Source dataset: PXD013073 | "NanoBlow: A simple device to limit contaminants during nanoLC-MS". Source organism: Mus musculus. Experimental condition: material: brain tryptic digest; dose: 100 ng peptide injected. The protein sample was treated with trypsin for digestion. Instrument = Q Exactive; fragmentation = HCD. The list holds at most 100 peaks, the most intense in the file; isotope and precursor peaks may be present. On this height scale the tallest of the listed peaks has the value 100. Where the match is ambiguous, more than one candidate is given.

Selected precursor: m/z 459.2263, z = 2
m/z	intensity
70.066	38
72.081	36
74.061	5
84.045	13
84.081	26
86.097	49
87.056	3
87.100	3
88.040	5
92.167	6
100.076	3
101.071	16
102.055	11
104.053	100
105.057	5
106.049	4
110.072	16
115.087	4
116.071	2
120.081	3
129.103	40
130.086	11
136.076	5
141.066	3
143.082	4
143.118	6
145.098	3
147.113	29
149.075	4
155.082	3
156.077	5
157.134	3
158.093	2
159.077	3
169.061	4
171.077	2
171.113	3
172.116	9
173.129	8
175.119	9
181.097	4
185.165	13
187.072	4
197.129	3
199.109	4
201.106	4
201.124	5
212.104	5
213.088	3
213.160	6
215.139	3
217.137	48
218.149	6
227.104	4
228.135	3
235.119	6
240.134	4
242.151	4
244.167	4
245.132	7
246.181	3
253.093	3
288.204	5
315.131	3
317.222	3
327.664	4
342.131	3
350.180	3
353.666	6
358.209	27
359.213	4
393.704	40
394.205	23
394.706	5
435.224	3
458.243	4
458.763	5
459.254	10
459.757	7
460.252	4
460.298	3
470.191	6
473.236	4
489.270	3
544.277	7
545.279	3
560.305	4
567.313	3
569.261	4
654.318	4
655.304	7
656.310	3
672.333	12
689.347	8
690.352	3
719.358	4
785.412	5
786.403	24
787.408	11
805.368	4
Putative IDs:
* MPEDQVAK [0.99]
PTMs: none | Molecular formula: C38H64N10O14S | Calculated monoisotopic mass: 916.4324 Da | Explained intensity: 52% | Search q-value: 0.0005 | Stretches of unproven order: D4-Q5
What each peak is: 70.07 P immonium, 72.08 V immonium, 84.05 E-H2O immonium, 84.08 K-NH3 immonium, 88.04 D immonium, 101.07 Q immonium, 102.06 E immonium, 104.05 M immonium, 105.06 M immonium isotope, 129.10 y1-H2O, 130.09 y1-NH3, 147.11 y1, 201.11 a2, 201.12 y2-NH3, 218.15 y2, 317.22 y3, 342.13 internal-PED, 393.70 y7^2+, 394.21 y7^2+ isotope, 394.71 y7^2+ 2nd isotope, 470.19 internal-PEDQ, 560.31 y5, 569.26 internal-PEDQV, 689.35 y6, 690.35 y6 isotope, 786.40 y7, 787.41 y7 isotope